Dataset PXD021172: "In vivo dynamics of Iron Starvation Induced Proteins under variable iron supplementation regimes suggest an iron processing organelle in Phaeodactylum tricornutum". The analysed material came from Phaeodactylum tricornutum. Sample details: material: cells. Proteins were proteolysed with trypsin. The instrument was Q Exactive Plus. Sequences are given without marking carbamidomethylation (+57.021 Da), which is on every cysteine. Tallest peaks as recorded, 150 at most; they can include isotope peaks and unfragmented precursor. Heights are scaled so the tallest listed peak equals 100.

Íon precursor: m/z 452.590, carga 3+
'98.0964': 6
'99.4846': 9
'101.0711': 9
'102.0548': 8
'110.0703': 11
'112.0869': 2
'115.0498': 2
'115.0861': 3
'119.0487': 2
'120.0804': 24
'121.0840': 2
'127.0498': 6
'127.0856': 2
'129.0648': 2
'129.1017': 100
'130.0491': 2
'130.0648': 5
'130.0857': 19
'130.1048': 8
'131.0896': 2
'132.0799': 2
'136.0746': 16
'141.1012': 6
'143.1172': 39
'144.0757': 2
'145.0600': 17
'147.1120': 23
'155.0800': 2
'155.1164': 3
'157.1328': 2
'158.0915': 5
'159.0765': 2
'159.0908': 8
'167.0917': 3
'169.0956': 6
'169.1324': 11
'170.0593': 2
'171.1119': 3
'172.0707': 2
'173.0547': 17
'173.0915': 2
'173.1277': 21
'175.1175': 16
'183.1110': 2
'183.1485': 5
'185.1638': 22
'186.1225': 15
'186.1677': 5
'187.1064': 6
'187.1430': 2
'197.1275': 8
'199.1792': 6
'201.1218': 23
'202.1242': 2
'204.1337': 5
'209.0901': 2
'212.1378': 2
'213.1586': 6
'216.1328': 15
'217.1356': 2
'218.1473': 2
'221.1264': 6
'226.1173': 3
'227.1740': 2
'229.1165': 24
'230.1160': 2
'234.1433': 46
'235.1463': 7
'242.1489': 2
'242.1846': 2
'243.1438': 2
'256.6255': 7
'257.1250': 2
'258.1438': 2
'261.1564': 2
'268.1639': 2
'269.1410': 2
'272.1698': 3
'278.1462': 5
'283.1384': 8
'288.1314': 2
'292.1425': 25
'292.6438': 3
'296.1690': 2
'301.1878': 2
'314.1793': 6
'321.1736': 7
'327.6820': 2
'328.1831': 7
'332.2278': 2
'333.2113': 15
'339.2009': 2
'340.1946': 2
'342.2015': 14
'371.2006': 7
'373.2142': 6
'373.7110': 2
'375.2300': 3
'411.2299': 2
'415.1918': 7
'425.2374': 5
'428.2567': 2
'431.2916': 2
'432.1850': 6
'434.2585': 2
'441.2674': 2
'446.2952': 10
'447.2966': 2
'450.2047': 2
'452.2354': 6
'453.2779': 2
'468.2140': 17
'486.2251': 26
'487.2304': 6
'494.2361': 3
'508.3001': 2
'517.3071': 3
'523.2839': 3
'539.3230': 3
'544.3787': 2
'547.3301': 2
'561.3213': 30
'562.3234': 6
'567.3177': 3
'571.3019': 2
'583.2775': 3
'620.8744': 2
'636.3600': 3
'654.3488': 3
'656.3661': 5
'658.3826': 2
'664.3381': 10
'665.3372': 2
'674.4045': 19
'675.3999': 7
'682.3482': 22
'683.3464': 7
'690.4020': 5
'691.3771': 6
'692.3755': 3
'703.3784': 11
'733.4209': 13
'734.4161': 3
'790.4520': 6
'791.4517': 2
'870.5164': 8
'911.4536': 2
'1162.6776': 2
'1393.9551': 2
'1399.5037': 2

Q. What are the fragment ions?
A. 147.1120 is y1 +K, 234.1433 is y2 +S, 333.2113 is y3 +V, 446.2952 is y4 +L, 561.3213 is y5 +D, 674.4045 is y6 +I, 870.5164 is y8 +PV, 173.0547 is b2 +N(+0.98)G, 415.1918 is b5 +GGK, 486.2251 is b6 +A, 583.2775 is b7 +P, 292.1425 is b7^2, 682.3482 is b8 +V, 129.1017 is y1-H2O, 130.0857 is y1-NH3, 216.1328 is y2-H2O, 468.2140 is b6-H2O, 283.1384 is b7-H2O^2, 664.3381 is b8-H2O, 145.0600 is a2, 654.3488 is a8, 172.0707 is internal GGG, 243.1438 is internal GGK, 268.1639 is internal APV, 314.1793 is internal GGKA, 328.1831 is internal VID, 342.2015 is internal IDL, 425.2374 is internal PVID, 441.2674 is internal VIDL, 131.0896 is y1-NH3 iso1, 217.1356 is y2-H2O iso1, 235.1463 is y2 iso1, 292.6438 is b7^2 iso1, 447.2966 is y4 iso1, 487.2304 is b6 iso1, 562.3234 is y5 iso1, 665.3372 is b8-H2O iso1, 683.3464 is b8 iso1

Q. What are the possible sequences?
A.
#1 N(+0.98)GGGKAPVIDLVSK 0.98

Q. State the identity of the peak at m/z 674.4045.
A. The ion at m/z 674.4045 is y6, corresponding to the last 6 residues (IDLVSK), charge 1+.

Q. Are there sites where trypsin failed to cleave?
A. Total missed: 1 (after K5).

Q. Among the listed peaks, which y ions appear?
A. y1, y2, y3, y4, y5, y6 and y8.

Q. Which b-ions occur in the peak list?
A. b2, b5, b6, b7 and b8.